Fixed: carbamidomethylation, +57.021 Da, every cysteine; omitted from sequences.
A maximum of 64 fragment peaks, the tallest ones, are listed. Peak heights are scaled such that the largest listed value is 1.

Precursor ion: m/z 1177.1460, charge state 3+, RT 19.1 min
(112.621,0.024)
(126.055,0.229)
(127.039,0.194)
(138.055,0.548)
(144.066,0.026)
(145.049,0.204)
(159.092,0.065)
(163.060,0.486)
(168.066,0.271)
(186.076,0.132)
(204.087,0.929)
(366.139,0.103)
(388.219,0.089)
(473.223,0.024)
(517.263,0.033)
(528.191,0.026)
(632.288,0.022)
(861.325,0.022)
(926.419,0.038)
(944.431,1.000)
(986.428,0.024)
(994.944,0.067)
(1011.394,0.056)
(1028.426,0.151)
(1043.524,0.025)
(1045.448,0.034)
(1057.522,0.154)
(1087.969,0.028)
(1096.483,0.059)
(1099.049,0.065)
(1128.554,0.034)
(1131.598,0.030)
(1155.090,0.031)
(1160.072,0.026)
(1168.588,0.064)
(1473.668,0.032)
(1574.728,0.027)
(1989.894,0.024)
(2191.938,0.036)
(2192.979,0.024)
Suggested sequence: WN[Glycan:HexNAc2Hex7]NTGCQALPSQDEGPSK - 0.90
Chemical formula: C140H221N27O76S; Bonds covered: 8 of 17; Observed mass: 3528.416 Da; Order taken from the database: W1-N3, G5-Q7, P10-Q12, G15-K18
Peaks accounted for: HexNAc fragment oxonium (138.06), HexNAc fragment oxonium (144.07), imm(W) (159.09), HexNAc-2H2O oxonium (168.07), HexNAc-H2O oxonium (186.08), HexNAc oxonium (204.09), HexHexNAc oxonium (366.14), y4 (388.22), y5 (517.26), Hex2HexNAc oxonium (528.19), y6 (632.29), b7 (861.33), y9-H2O (926.42), y9 (944.43), Y0++ (994.94), b9-NH3 (1028.43), b9 (1045.45), y10 (1057.52), Y1++ (1096.48), y11 (1128.55), y14 (1473.67), y15 (1574.73), Y1 (2191.94)

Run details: The sample was obtained from Homo sapiens. Sample details: material: sputum. The digest was prepared with trypsin. Data acquired on Q Exactive HF.